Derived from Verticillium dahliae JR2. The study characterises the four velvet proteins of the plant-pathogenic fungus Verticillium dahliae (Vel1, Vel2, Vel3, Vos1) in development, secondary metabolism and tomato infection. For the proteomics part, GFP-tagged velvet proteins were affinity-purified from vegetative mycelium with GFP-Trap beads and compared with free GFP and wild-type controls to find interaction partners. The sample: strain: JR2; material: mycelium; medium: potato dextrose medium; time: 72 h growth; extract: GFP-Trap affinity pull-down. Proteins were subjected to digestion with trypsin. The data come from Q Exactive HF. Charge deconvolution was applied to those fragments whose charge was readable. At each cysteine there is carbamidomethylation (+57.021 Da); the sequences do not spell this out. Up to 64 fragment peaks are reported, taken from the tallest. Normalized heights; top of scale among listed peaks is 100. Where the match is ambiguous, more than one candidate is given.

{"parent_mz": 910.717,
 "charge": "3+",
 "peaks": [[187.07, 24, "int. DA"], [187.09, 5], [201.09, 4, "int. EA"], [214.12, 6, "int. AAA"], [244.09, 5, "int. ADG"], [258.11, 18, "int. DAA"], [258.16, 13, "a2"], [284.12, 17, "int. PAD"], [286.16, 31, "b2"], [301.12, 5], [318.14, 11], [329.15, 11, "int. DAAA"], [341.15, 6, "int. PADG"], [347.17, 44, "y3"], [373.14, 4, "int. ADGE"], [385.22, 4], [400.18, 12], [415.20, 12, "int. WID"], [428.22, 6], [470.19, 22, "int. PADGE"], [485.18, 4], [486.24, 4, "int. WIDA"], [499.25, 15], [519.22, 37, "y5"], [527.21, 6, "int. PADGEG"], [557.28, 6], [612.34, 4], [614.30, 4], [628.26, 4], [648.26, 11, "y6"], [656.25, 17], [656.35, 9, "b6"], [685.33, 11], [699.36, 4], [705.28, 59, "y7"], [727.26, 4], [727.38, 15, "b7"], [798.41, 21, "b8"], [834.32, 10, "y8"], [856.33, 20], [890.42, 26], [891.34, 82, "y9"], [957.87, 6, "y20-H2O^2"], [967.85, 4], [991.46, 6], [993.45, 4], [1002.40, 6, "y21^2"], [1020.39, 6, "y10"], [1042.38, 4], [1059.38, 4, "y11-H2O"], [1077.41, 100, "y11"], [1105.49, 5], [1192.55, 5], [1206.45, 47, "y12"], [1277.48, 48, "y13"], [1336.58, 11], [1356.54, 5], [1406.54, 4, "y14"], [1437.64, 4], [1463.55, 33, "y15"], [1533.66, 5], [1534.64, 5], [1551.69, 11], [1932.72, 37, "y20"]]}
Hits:
#1 VWIDAAAAPADGEGEAEGEGEGEGDGDR, probability 99%
Monoisotopic mass: 2729.1325 Da; Bond coverage: 16 of 27; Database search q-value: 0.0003; Source protein: Proteasome subunit alpha type (BJF96_g5961, A0AA44WFB8); Taxon: Verticillium dahliae